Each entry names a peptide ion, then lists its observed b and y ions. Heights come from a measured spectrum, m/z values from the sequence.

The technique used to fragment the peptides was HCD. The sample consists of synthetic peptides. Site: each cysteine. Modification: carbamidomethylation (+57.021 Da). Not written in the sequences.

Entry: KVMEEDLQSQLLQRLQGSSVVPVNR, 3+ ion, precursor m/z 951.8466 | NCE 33
175.119	49	y1
228.171	17	b2
289.162	7	y2
359.211	11	b3
485.283	48	y4
488.254	5	b4
584.352	13	y5
617.296	12	b5
656.378	10	y12²⁺
720.408	31	y13²⁺
732.323	17	b6
776.950	28	y14²⁺
833.492	17	y15²⁺
897.521	20	y16²⁺
914.505	27	y9
941.037	79	y17²⁺
1005.066	72	y18²⁺
1042.544	13	b18²⁺
1042.564	13	y10
1061.608	100	y19²⁺
1119.122	70	y20²⁺
1155.648	9	y11
1183.643	61	y21²⁺
1248.164	40	y22²⁺
1313.684	92	y23²⁺
1363.219	21	y24²⁺

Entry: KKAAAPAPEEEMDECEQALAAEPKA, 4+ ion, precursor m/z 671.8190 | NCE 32
129.102	24	b2²⁺
200.139	1	b4²⁺
218.150	11	y2
235.658	1	b5²⁺
257.197	2	b2
258.145	1	y5²⁺
284.184	6	b6²⁺
293.663	2	y6²⁺
315.203	100	y3
319.703	14	b7²⁺
328.234	2	b3
350.205	5	y7²⁺
368.229	3	b8²⁺
385.724	1	y8²⁺
399.271	4	b4
432.751	5	b9²⁺
444.245	9	y4
449.753	1	y9²⁺
456.887	1	b13³⁺
470.309	15	b5
497.272	7	b10²⁺
499.901	1	b14³⁺
515.282	27	y5
561.793	11	b11²⁺
567.361	2	b6
586.320	52	y6
596.259	1	b16³⁺
627.313	7	b12²⁺
638.398	23	b7
662.624	1	b18³⁺
684.827	15	b13²⁺
699.404	28	y7
749.348	17	b14²⁺
770.441	18	y8
829.363	12	b15²⁺
864.494	2	b9
893.885	12	b16²⁺
898.499	5	y9
957.914	9	b17²⁺
993.433	11	b18²⁺
1027.542	2	y10
1049.975	2	b19²⁺
1085.493	1	b20²⁺
1122.579	1	b11
1187.573	1	y11

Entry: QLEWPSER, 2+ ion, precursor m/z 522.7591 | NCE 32
175.119	9	y1
242.150	8	b2
244.627	7	y4²⁺
304.162	2	y2
337.666	3	y5²⁺
371.193	7	b3
391.194	6	y3
488.246	100	y4
557.272	1	b4
674.326	31	y5
803.368	35	y6
870.399	1	b7
916.452	4	y7

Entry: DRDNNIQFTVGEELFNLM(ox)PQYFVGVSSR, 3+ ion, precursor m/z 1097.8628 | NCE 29
175.119	6	y1
262.151	4	y2
349.183	23	y3
448.251	3	y4
505.273	28	y5
552.757	5	b9²⁺
570.296	15	y10²⁺
604.341	12	y6
615.248	4	b5
630.802	3	b11²⁺
643.814	4	y11²⁺
695.323	3	b12²⁺
700.356	4	y12²⁺
728.332	15	b6
751.410	16	y7
759.845	6	b13²⁺
816.387	3	b14²⁺
856.391	19	b7
914.473	14	y8
946.942	6	b16²⁺
1003.459	29	b8
1003.484	29	b17²⁺
1042.532	6	y9
1104.507	9	b9
1139.584	100	y10
1203.575	22	b10
1260.597	4	b11
1286.620	19	y11
1389.639	8	b12
1399.704	5	y12
1513.747	9	y13
1518.682	9	b13
1631.766	5	b14
1660.815	3	y14
1778.834	4	b15

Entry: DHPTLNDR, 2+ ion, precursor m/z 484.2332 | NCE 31
175.119	11	y1
226.100	1	b4²⁺
253.093	76	b2
290.146	1	y2
358.190	9	y6²⁺
404.189	2	y3
426.720	3	y7²⁺
517.273	4	y4
618.321	8	y5
715.373	100	y6

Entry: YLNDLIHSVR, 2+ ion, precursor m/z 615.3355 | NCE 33
175.119	15	y1
274.187	6	y2
277.155	31	b2
306.185	1	y5²⁺
361.219	30	y3
362.727	5	y6²⁺
391.198	6	b3
420.240	5	y7²⁺
477.262	31	y8²⁺
498.278	69	y4
506.225	18	b4
528.280	1	b9²⁺
533.804	25	y9²⁺
611.362	53	y5
619.309	6	b5
724.446	34	y6
732.393	2	b6
839.473	30	y7
869.452	3	b7
953.516	100	y8
956.484	1	b8
1055.552	1	b9
1066.600	9	y9

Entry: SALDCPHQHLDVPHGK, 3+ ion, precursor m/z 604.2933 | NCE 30
147.113	12	y1
159.076	46	b2
204.134	18	y2
272.160	8	b3
341.193	18	y3
387.187	8	b4
438.246	54	y4
515.775	2	y9²⁺
537.314	26	y5
584.305	38	y10²⁺
632.831	74	y11²⁺
637.783	2	b11²⁺
652.341	16	y6
687.317	2	b12²⁺
712.846	57	y12²⁺
765.425	11	y7
770.360	100	y13²⁺
804.373	2	b14²⁺
826.902	82	y14²⁺
862.420	9	y15²⁺
902.484	16	y8
1030.543	7	y9